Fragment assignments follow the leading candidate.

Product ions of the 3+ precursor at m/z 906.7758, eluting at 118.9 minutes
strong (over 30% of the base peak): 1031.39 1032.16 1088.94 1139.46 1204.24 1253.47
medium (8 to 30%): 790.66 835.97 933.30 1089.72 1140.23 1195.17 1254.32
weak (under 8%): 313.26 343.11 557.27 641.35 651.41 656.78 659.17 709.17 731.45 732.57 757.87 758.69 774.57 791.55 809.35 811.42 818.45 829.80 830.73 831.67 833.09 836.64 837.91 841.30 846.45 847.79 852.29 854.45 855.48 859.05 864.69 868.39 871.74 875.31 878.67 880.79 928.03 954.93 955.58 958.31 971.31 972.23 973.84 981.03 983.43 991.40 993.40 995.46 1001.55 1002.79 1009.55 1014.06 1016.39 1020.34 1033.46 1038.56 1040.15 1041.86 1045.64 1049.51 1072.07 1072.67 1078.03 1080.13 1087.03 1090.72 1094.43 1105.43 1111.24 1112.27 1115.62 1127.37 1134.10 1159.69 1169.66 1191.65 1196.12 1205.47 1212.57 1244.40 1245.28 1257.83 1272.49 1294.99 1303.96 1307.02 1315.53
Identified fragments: 731.45 is y6 | 846.45 is y7 +D | 790.66 is y13^2 | 933.30 is y15^2 +VW | 1031.39 is y17^2 +PV | 1088.94 is y18^2 +D | 1253.47 is y21^2 +VET | 835.97 is y21^3 | 313.26 is b3 +VNV | 854.45 is b8 | 1139.46 is b10 or y19^2
Peptide call: VNVETDPVVWYPTEWGDLASRER
Probability: 0.99
Theoretical neutral mass: 2717.3085 Da | Explained intensity: 37% | Protein match: Putative DNA 3'-5' helicase Rad25 (rad25, A0A6C0UW51) | Taxon: Haloferax volcanii | Precursor neutral mass: 2717.306 Da

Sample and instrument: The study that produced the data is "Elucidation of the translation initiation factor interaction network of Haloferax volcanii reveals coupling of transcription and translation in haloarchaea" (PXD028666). The sample was prepared from Haloferax volcanii. The sample: material: cytoplasmic extract, nickel affinity eluate; extract: His6-tag co-affinity isolation, tryptic digest. Digestion: trypsin. Note that the data were acquired on LTQ Orbitrap Velos with CID fragmentation. Fragment tolerance: 0.5 m/z.